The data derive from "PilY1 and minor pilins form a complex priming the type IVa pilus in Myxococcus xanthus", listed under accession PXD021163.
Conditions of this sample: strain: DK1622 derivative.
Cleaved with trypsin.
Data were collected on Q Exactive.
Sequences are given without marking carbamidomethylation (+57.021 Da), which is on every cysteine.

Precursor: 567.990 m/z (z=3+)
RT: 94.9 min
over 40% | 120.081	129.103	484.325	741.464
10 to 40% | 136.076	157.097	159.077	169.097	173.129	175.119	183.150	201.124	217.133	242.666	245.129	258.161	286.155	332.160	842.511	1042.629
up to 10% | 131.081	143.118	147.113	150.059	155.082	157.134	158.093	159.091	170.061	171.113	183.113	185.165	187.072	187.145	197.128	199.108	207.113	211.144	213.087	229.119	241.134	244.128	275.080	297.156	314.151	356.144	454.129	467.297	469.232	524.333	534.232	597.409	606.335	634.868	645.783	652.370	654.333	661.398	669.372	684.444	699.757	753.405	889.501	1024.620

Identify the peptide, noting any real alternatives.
{"GVSATPFSLTGSLPLVR": 0.99}

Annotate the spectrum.
175.12 [y1]; 484.33 [y4]; 242.67 [y4 2+]; 597.41 [y5]; 684.44 [y6]; 741.46 [y7]; 842.51 [y8]; 1042.63 [y10]; 157.10 [b2]; 244.13 [b3]; 158.09 [y1-NH3]; 467.30 [y4-NH3]; 1024.62 [y10-H2O]; 634.87 [y12-H2O 2+]; 297.16 [b4-H2O]; 129.10 [a2]; 131.08 [internal-SA-CO]; 159.08 [internal-SA]; 171.11 [internal-TP-CO]; 173.13 [internal-SL-CO]; 183.11 [internal-SL-H2O]; 183.15 [internal-LP-CO]; 199.11 [internal-TP]; 201.12 [internal-SL]; 211.14 [internal-LP]; 217.13 [internal-PF-CO]; 245.13 [internal-PF]; 314.15 [internal-PFS-H2O]; 332.16 [internal-PFS]; 120.08 [imm F]

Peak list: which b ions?
b2 and b3.

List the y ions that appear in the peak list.
y1, y4, y5, y6, y7, y8 and y10.